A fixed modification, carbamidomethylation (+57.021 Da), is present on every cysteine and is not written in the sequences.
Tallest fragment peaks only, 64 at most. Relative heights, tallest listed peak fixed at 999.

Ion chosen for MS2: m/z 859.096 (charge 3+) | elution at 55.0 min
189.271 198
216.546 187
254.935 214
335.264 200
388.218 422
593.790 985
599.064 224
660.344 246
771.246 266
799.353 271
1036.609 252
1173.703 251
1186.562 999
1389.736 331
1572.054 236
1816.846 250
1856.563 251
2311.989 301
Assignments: 388.218 y4 | 593.790 y11++ | 1186.562 y11 | 1389.736 b14 | 1816.846 b19
Match: DKAPVQPQQSPAAAPGGTDEK[GG]PSGK - low, 60%

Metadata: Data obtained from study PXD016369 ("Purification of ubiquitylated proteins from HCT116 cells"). Species of origin: Homo sapiens. Recorded for this sample: strain: HCT116; material: cells; health: colon carcinoma; treatment: untreated; dose: 0 M; time: 0 min; extract: di-Gly peptide enrichment of TUBE-captured ubiquitylated proteins. Proteins were subjected to digestion with trypsin. Source instrument: Q Exactive.